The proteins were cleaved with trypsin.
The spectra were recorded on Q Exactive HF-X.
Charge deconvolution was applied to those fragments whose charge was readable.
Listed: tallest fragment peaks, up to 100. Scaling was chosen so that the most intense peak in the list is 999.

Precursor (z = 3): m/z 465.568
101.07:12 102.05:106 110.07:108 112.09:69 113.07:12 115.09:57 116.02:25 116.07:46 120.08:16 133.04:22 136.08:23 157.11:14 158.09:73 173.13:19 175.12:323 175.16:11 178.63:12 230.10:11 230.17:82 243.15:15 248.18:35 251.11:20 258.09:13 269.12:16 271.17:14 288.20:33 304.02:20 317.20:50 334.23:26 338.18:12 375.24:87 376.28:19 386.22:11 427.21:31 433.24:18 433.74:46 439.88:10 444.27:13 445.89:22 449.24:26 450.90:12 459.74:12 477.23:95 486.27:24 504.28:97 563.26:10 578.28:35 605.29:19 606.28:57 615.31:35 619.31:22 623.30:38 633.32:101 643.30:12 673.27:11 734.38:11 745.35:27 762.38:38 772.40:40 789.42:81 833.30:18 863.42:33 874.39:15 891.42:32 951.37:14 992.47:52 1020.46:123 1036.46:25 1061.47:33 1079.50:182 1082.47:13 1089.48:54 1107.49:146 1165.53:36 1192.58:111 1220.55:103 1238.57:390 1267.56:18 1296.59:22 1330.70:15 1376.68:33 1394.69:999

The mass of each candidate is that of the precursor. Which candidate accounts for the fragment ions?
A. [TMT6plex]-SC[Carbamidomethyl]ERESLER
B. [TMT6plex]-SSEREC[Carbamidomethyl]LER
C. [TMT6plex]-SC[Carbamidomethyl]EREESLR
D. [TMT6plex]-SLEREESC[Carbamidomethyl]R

Option C: [TMT6plex]-SC[Carbamidomethyl]EREESLR. Matched ions (b and y): 10 for A, 2 for B, 14 for C and 2 for D.

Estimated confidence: confident
What each peak is: parent 1394.69 | y1 175.12 | a7 1079.50 | b7 1107.49 | b6 1020.46 | E immonium 102.05 | y5 633.32 | y4 504.28 | b2 477.23 | y3 375.24 | intact tag 230.17 | y6 789.42 | y1-NH3 158.09 | R-NH3 immonium 112.09 | b3 606.28 | b7-H2O 1089.48 | a6 992.47 | b1 317.20 | y6-NH3 772.40 | b4 762.38 | a3 578.28 | y5-H2O 615.31 | y2 288.20 | a5 863.42 | y8-NH3 1061.47 | b5 891.42 | b4-NH3 745.35 | a2 449.24 | y4-H2O 486.27 | C(cam) immonium 133.04 | b5-NH3 874.39 | y2-NH3 271.17 | y1-H2O 157.11 | y7++ 459.74 | a4 734.38